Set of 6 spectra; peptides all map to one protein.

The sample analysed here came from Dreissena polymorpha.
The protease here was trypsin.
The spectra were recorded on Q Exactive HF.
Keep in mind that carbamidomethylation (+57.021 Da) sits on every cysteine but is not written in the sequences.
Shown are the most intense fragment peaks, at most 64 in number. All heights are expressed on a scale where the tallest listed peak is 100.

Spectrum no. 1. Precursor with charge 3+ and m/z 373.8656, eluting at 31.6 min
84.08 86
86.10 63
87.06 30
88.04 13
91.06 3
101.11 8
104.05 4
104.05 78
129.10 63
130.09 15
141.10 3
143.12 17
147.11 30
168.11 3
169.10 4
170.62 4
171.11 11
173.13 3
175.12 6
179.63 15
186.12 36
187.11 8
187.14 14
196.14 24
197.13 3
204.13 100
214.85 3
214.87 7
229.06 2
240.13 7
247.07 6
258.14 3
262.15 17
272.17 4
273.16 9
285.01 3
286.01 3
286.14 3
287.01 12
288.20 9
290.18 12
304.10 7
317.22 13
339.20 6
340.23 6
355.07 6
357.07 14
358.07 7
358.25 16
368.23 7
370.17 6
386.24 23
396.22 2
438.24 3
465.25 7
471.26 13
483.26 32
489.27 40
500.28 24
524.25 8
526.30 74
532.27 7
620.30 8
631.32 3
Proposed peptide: KGSINMDGLGK - confident, 99%
Peak annotations: 147.11 y1 +K, 204.13 y2 +G, 317.22 y3 +L, 489.27 y5 +DG, 620.30 y6 +M, 186.12 b2 +KG, 273.16 b3 +S, 386.24 b4 +I, 500.28 b5 +N, 631.32 b6 +M, 129.10 y1-H2O, 130.09 y1-NH3, 187.11 y2-NH3, 471.26 y5-H2O, 168.11 b2-H2O, 169.10 b2-NH3, 368.23 b4-H2O, 483.26 b5-NH3, 101.11 a1, 358.25 a4, 143.12 int GL-CO, 171.11 int GL, 240.13 int GSI-H2O, 247.07 int MD, 258.14 int GSI, 286.14 int DGL, 304.10 int MDG, 84.08 K-NH3 immonium, 86.10 L/I immonium, 87.06 N immonium, 88.04 D immonium, 104.05 M immonium

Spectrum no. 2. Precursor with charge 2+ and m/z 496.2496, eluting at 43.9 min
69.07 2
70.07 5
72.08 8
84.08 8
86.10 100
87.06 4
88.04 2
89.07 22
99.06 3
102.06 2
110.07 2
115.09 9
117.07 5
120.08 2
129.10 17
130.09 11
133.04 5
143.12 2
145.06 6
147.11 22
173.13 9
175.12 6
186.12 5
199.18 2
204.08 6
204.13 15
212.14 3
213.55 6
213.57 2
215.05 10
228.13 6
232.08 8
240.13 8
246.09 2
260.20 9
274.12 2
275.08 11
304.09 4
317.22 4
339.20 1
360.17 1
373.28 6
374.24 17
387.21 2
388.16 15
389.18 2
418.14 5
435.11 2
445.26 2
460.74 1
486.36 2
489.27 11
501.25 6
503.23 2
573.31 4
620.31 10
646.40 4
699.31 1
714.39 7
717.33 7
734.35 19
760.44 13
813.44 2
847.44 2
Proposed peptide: GSINMDGLGK - confident, 99%
Peak annotations: 147.11 y1 +K, 204.13 y2 +G, 317.22 y3 +L, 374.24 y4 +G, 489.27 y5 +D, 620.31 y6 +M, 734.35 y7 +N, 847.44 y8 +I, 145.06 b2 +GS, 503.23 b5 +INM, 129.10 y1-H2O, 130.09 y1-NH3, 186.12 y2-H2O, 717.33 y7-NH3, 240.13 b3-H2O, 117.07 a2, 228.13 int IN, 246.09 int NM, 304.09 int MDG, 418.14 int NMDG, 84.08 K-NH3 immonium, 86.10 L/I immonium, 87.06 N immonium, 88.04 D immonium
Likely also present: ACNCLLLK (2+, m/z 496.26): 232.08 b2, 260.20 y2, 373.28 y3, 486.36 y4, 646.40 y5, 760.44 y6

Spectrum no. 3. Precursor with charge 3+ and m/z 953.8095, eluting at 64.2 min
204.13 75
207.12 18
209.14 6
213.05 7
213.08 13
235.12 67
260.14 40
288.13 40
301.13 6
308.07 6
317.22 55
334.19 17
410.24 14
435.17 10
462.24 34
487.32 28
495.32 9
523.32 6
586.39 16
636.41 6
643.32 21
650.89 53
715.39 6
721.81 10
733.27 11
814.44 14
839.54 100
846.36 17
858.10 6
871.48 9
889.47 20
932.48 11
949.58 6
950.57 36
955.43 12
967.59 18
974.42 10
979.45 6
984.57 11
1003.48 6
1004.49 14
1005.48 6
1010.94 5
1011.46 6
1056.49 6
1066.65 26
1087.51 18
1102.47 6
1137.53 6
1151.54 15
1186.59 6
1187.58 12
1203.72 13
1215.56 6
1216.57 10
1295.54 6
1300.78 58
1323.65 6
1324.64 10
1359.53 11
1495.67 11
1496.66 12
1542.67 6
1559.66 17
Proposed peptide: TWM[Oxidation]CTEQKYDTVPHVQPGVVGILGK - confident, 99%
Peak annotations: 204.13 y2 +GK, 317.22 y3 +L, 487.32 y5 +GI, 586.39 y6 +V, 839.54 y9 +PGV, 967.59 y10 +Q, 1066.65 y11 +V, 1203.72 y12 +H, 1300.78 y13 +P, 650.89 y13(2+), 858.10 y23(3+), 288.13 b2 +TW, 435.17 b3 +M[Oxidation], 1359.53 b10, 1559.66 b12 +TV, 1010.94 b16(2+), 1137.53 b19(2+) +PGV, 1215.56 b21(2+) +VG, 950.57 y10-NH3, 260.14 a2, 932.48 precursor-CH4SO(3+), 207.12 int PH-CO, 235.12 int PH, 308.07 int M[Oxidation]C, 334.19 int VPH, 410.24 int PGVVG, 462.24 int PHVQ, 523.32 int PGVVGI

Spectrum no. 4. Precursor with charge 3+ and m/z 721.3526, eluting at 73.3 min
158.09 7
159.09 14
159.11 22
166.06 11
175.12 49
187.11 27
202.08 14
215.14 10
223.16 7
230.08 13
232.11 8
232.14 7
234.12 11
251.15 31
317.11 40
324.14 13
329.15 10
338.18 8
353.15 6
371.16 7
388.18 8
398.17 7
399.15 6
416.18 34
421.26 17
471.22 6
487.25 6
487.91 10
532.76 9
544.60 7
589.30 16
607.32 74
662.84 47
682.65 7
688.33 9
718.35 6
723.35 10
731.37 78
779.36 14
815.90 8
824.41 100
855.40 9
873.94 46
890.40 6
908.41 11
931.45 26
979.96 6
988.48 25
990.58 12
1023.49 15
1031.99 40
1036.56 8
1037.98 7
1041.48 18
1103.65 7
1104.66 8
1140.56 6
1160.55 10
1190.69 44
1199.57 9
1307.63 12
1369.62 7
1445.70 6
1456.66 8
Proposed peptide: VSNDVWHFLREGDGEFVR - confident, 99%
Peak annotations: 175.12 y1 +R, 421.26 y3 +FV, 607.32 y5 +GE, 779.36 y7 +GD, 908.41 y8 +E, 532.76 y9(2+) +R, 589.30 y10(2+) +L, 662.84 y11(2+) +F, 731.37 y12(2+) +H, 824.41 y13(2+) +W, 873.94 y14(2+) +V, 931.45 y15(2+) +D, 988.48 y16(2+) +N, 1031.99 y17(2+) +S, 688.33 y17(3+), 187.11 b2 +VS, 416.18 b4 +ND, 158.09 y1-NH3, 890.40 y8-H2O, 1307.63 y11-NH3, 815.90 y13-NH3(2+), 979.96 y16-NH3(2+), 398.17 b4-H2O, 399.15 b4-NH3, 159.11 a2, 388.18 a4, 202.08 int SN, 230.08 int ND, 317.11 int SND, 324.14 int WH, 329.15 int NDV, 471.22 int WHF, 159.09 W immonium

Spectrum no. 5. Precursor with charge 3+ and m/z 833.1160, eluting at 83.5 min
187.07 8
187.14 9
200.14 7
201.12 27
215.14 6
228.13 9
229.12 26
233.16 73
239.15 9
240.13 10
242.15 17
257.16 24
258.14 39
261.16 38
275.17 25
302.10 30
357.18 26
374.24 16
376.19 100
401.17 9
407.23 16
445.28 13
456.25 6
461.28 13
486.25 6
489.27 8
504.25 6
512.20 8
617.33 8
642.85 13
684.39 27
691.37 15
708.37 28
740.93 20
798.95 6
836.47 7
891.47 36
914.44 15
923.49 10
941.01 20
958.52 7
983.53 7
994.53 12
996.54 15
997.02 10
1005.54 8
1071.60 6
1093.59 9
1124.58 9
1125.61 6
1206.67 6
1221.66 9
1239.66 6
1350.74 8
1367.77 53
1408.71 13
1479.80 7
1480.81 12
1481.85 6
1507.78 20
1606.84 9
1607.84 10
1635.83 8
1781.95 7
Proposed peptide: FLDLQVGEDLPQAIRDELAVQK - confident, 99%
Peak annotations: 275.17 y2 +QK, 374.24 y3 +V, 445.28 y4 +A, 958.52 y8, 1367.77 y12, 684.39 y12(2+), 740.93 y13(2+) +L, 1781.95 y16 +GED, 891.47 y16(2+), 941.01 y17(2+) +V, 261.16 b2 +FL, 376.19 b3 +D, 489.27 b4 +L, 617.33 b5 +Q, 257.16 y2-H2O, 258.14 y2-NH3, 1350.74 y12-NH3, 1408.71 b13-H2O, 233.16 a2, 461.28 a4, 187.07 int GE, 200.14 int QV-CO, 201.12 int LD-CO, 228.13 int QV, 229.12 int LD, 242.15 int LQ, 302.10 int GED, 357.18 int DLQ, 401.17 int VGED, 456.25 int DLQV

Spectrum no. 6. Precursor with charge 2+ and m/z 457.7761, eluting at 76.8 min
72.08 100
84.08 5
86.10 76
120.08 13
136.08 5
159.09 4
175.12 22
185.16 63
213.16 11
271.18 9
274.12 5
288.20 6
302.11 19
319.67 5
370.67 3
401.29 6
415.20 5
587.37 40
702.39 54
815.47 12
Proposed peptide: VLDWIIR - confident, 99%
Peak annotations: 175.12 y1 +R, 288.20 y2 +I, 401.29 y3 +I, 587.37 y4 +W, 702.39 y5 +D, 815.47 y6 +L, 213.16 b2 +VL, 271.18 y2-NH3, 185.16 a2, 274.12 int DW-CO, 302.11 int DW, 415.20 int LDW, 72.08 V immonium, 86.10 L/I immonium, 159.09 W immonium

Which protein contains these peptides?
phosphoenolpyruvate carboxykinase (GTP) (DPMN_174514, A0A9D4E6I1).

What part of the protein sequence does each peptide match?
TWMCTEQKYDTVPHVQPGVVGILGK (110-134), VSNDVWHFLREGDGEFVR (194-211), VLDWIIR (556-562), KGSINMDGLGK (582-592), GSINMDGLGK (583-592), FLDLQVGEDLPQAIRDELAVQK (616-637).

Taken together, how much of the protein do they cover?
Coverage 13% (83/650 residues).